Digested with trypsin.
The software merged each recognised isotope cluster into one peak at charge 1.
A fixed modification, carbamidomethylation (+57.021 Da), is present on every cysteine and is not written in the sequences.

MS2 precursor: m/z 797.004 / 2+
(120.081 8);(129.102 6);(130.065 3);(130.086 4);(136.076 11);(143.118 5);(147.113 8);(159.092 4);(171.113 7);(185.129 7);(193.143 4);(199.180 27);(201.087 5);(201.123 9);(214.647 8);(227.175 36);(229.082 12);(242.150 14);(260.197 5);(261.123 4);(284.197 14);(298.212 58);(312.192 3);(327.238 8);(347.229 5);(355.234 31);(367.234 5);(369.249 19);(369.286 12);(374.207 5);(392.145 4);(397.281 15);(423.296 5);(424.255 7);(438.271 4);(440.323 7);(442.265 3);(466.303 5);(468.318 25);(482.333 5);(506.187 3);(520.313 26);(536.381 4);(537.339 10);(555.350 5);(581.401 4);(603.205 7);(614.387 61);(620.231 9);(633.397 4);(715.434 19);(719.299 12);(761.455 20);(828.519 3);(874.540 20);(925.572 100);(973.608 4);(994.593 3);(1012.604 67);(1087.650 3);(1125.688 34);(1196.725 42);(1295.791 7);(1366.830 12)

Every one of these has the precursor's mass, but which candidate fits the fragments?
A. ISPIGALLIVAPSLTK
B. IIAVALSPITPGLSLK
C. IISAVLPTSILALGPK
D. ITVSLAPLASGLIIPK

B.

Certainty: very strong, 99%
Peak annotations:
147.113: y1
260.197: y2
347.229: y3
614.387: y6
715.434: y7
828.519: y8
925.572: y9
1012.604: y10
1125.688: y11
1196.725: y12
1295.791: y13
1366.830: y14
227.175: b2
298.212: b3
397.281: b4
468.318: b5
581.401: b6
129.102: y1-H2O
130.086: y1-NH3
994.593: y10-H2O
199.180: a2
369.286: a4
440.323: a5
143.118: internal-AV-CO
171.113: internal-AV
185.129: internal-IA
201.123: internal-LS
242.150: internal-AVA
284.197: internal-IAV
312.192: internal-PIT
355.234: internal-IAVA